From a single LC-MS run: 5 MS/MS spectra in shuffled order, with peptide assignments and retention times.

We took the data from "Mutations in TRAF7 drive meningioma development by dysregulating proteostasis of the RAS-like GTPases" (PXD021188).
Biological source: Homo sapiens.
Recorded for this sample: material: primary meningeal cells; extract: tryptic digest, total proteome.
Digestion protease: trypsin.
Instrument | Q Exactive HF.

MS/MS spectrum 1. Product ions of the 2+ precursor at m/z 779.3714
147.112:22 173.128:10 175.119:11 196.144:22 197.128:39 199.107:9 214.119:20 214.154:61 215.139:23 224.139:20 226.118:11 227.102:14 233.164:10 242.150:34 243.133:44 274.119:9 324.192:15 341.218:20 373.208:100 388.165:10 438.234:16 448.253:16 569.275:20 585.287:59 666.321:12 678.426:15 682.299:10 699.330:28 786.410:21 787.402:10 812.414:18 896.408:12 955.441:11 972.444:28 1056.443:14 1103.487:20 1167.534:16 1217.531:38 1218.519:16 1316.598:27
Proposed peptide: QLVNMC[Carbamidomethyl]INPDPEK
Estimated confidence: 0.99
Other possibilities: none found
Annotation: 147.11: y1 | 373.21: y3 | 585.29: y5 | 699.33: y6 | 812.41: y7 | 972.44: y8 | 1103.49: y9 | 1217.53: y10 | 1316.60: y11 | 242.15: b2 | 341.22: b3 | 682.30: y6-NH3 | 224.14: b2-H2O | 324.19: b3-NH3 | 438.23: b4-NH3 | 569.28: b5-NH3 | 955.44: b8-H2O | 1167.53: b10-H2O | 214.15: a2 | 199.11: internal PE-CO | 214.12: internal VN | 227.10: internal PE | 274.12: internal C[Carbamidomethyl]I | 388.17: internal C[Carbamidomethyl]IN
RT: 89.3 min

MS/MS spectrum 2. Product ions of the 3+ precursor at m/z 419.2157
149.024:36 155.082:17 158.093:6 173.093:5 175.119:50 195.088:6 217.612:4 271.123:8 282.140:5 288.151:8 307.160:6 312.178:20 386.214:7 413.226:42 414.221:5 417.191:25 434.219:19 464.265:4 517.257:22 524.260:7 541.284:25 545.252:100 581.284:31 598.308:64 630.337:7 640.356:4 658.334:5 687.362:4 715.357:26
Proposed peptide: MREQIGQTHR
Estimated confidence: 0.99
Other possibilities: none found
Annotation: 175.12: y1 | 312.18: y2 | 413.23: y3 | 541.28: y4 | 598.31: y5 | 288.15: b2 | 417.19: b3 | 545.25: b4 | 658.33: b5 | 715.36: b6 | 158.09: y1-NH3 | 524.26: y4-NH3 | 581.28: y5-NH3 | 271.12: b2-NH3 | 517.26: a4 | 630.34: a5 | 687.36: a6
RT: 31.0 min

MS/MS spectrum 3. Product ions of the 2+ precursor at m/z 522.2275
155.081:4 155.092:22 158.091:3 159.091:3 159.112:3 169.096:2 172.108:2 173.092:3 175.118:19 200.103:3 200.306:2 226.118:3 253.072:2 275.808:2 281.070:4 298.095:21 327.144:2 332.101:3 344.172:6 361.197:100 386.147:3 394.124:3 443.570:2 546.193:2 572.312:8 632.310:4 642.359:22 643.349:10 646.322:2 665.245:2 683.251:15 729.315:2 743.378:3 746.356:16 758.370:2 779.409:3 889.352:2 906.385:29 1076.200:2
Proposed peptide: HC[Carbamidomethyl]NGVDWR
Estimated confidence: 0.99
Other possibilities: none found
Annotation: 175.12: y1 | 361.20: y2 | 632.31: y5 | 746.36: y6 | 906.39: y7 | 298.10: b2 | 683.25: b6 | 158.09: y1-NH3 | 344.17: y2-NH3 | 889.35: y7-NH3 | 394.12: b3-H2O | 665.25: b6-H2O | 332.10: internal C[Carbamidomethyl]NG | 159.09: imm. W
RT: 42.2 min

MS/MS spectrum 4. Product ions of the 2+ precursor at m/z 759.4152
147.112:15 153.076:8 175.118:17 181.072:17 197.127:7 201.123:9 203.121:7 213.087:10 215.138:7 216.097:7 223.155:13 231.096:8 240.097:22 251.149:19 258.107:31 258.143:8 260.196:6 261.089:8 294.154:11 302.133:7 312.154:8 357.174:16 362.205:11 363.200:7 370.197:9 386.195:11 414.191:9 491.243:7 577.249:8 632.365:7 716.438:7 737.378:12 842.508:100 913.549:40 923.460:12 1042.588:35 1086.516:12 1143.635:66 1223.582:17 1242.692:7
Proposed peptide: SSTVTEAPIAVVTSR
Estimated confidence: 0.99
Other possibilities: none found
Annotation: 175.12: y1 | 363.20: y3 | 632.37: y6 | 842.51: y8 | 913.55: y9 | 1042.59: y10 | 1143.64: y11 | 1242.69: y12 | 258.11: b3-H2O | 357.17: b4-H2O | 201.12: internal TV | 213.09: internal TE-H2O | 231.10: internal TE | 302.13: internal TEA
RT: 88.3 min

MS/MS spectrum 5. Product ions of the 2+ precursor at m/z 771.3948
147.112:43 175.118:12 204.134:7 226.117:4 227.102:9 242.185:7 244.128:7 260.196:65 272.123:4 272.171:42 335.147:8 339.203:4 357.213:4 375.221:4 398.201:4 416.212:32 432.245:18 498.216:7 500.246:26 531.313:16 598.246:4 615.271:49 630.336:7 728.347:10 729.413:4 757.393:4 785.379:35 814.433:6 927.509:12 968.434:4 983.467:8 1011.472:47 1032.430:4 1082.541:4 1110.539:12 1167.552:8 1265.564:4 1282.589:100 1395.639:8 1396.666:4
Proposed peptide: REVDDLGPEVGDIK
Estimated confidence: 0.99
Other possibilities: none found
Annotation: 147.11: y1 | 260.20: y2 | 375.22: y3 | 432.25: y4 | 531.31: y5 | 814.43: y8 | 927.51: y9 | 500.25: b4 | 615.27: b5 | 785.38: b7 | 1011.47: b9 | 1110.54: b10 | 1167.55: b11 | 1282.59: b12 | 242.19: y2-H2O | 357.21: y3-H2O | 598.25: b5-NH3 | 1265.56: b12-NH3 | 1082.54: a10 | 227.10: internal PE | 272.12: internal VGD | 498.22: internal PEVGD
RT: 74.5 min